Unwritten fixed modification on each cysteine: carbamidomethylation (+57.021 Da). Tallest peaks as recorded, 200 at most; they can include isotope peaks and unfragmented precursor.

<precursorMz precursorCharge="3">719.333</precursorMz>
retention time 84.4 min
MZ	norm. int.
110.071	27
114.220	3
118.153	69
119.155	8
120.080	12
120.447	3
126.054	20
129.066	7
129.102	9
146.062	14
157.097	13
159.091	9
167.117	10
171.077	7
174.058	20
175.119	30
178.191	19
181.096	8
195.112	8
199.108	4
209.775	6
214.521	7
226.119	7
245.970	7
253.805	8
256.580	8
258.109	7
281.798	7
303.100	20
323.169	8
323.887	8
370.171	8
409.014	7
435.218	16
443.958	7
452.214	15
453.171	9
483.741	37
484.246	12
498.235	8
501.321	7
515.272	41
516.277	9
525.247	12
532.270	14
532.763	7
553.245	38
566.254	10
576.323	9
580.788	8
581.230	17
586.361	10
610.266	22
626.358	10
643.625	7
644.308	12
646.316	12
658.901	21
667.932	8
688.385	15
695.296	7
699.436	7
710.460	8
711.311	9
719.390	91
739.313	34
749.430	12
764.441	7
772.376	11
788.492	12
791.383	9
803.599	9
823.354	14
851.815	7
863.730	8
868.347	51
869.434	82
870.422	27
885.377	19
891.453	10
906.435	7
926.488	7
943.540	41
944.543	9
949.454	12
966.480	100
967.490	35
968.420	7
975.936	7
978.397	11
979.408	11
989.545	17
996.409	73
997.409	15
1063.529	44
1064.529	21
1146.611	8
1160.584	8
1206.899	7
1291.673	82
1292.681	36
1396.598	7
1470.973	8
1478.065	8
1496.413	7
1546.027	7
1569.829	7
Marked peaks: 175.119 -> y1 +R; 515.272 -> y4 +PWG; 644.308 -> y5 +E; 772.376 -> y6 +Q; 869.434 -> y7 +P; 435.218 -> y7 2+; 966.480 -> y8 +P; 483.741 -> y8 2+; 1063.529 -> y9 +P; 532.270 -> y9 2+; 1160.584 -> y10 +P; 580.788 -> y10 2+; 174.058 -> b1 +(+42.01)-M; 303.100 -> b2 +E; 553.245 -> b4 +LH; 610.266 -> b5 +G; 739.313 -> b6 +E; 868.347 -> b7 +E; 996.409 -> b8 +Q; 949.454 -> y8-NH3; 978.397 -> b8-H2O; 146.062 -> a1; 525.247 -> a4; 711.311 -> a6; 968.420 -> a8; 167.117 -> int. PP-CO; 195.112 -> int. PP; 226.119 -> int. QP; 258.109 -> int. EQ; 323.169 -> int. QPP; 452.214 -> int. EQPP; 453.171 -> int. HGEE; 646.316 -> int. PPPPQE; 110.071 -> Imm-H; 159.091 -> Imm-W; 484.246 -> y8 2+ isotope; 516.277 -> y4 isotope; 967.490 -> y8 isotope; 979.408 -> b8-H2O isotope; 997.409 -> b8 isotope; 1064.529 -> y9 isotope
Peptide: (+42.01)-MELHGEEQPPPPQEPWGR (confident)
Formula: C95H138N26O30S | Calculated mass: 2154.9793 Da | Bonds covered: 14 of 17 | Protein: E3 ubiquitin-protein ligase CHFR (Chfr, Q810L3) | Protein positions: 1-18 | Taxon: Mus musculus | Observed mass: 2154.977 Da | Order taken from the database: L3-H4, P15-G17

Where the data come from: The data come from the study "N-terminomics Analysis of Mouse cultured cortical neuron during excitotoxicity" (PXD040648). This sample is of Mus musculus origin. The study asks which neuronal proteins are proteolytically processed during glutamate-induced excitotoxicity, using N-terminomics (TAILS) on cultured mouse cortical neurons. Untreated neurons and neurons treated with 100 µM glutamate, with or without 20 µM calpeptin, for 30 or 240 min were differentially dimethyl-labelled and combined 1:1, in three biological replicates. These runs appear to be fractions of a calpeptin plus glutamate, 240 min, replicate 3 mix. Recorded for this sample: strain: C57BL/6; material: primary cortical neurons (embryonic, 7 days in vitro); medium: neurobasal medium with B27; extract: N-terminal peptide enrichment (TAILS); fraction: fraction 1. Cleavage enzyme: trypsin. Acquisition: HCD on LTQ Orbitrap.